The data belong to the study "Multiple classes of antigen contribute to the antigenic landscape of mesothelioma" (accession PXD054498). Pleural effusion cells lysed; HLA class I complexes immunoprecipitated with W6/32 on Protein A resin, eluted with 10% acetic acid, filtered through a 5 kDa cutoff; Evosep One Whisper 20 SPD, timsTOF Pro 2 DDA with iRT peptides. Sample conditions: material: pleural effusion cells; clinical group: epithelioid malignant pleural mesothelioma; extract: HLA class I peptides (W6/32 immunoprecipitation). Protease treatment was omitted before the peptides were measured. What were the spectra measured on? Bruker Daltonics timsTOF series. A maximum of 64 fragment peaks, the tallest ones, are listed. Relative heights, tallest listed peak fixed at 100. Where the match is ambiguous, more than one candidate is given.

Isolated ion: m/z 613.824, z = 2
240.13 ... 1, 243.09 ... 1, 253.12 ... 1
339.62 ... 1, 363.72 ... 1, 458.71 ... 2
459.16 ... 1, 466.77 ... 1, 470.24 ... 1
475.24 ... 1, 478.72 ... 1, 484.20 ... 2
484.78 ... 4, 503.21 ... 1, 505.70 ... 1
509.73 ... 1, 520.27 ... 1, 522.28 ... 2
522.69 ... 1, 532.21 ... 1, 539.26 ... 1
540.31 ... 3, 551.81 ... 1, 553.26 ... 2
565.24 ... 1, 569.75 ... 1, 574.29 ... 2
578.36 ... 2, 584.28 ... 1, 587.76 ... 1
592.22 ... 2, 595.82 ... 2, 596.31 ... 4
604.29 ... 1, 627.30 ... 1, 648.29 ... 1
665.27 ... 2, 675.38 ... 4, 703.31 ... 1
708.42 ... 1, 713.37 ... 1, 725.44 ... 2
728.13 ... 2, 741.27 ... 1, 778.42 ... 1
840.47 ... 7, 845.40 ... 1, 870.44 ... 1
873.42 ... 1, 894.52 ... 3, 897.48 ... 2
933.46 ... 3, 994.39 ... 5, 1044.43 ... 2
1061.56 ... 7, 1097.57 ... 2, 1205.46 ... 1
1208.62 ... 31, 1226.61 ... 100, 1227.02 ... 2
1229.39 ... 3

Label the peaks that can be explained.
y6 840.47, b8 1061.56, y7++ 484.78, b7 933.46, y8-H2O++ 540.31, y4 578.36, y5 725.44, b4-H2O 484.20, y8 1097.57, b8-H2O++ 522.28, b7-NH3++ 458.71, b4-NH3++ 243.09, y5-NH3 708.42

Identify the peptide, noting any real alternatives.
EEKDFRKKF - confident, 99%

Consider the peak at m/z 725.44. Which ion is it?
The peak at m/z 725.44 comes from y5, that is, the last 5 residues (FRKKF), charge 1+.

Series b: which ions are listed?
b7 and b8.

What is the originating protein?
FYN-binding protein 1 (FYB1, O15117), residues 691 to 699.

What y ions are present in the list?
y4, y5, y6, y7 and y8.